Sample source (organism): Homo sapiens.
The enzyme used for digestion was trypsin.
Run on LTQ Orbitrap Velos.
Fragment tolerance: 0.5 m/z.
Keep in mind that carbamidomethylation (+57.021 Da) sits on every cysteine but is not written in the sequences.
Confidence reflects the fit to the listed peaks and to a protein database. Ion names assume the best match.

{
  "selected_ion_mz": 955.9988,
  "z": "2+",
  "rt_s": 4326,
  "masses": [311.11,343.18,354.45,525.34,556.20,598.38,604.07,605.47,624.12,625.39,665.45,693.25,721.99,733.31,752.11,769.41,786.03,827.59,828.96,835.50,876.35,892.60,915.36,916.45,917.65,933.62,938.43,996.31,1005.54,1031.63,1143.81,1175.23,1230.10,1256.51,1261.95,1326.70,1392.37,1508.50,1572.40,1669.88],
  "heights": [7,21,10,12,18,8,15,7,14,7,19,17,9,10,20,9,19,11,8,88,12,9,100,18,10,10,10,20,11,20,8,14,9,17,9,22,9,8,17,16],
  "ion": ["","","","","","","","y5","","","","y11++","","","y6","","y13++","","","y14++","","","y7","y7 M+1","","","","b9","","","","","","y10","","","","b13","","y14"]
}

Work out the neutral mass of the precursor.
1909.983 Da, where the mass equals 2 times (m/z − 1.00728).

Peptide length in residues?
Its length is 16 residues.

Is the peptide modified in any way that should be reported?
No, there is none to report.

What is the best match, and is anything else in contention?
- LQVGQELIDYFSDKQK, probability 0.99

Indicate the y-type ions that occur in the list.
y5, y6, y7, y10, y11, y13 and y14.

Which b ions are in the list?
b9 and b13.

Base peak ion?
m/z 915.36: y7, the last 7 residues (YFSDKQK), charge 1+.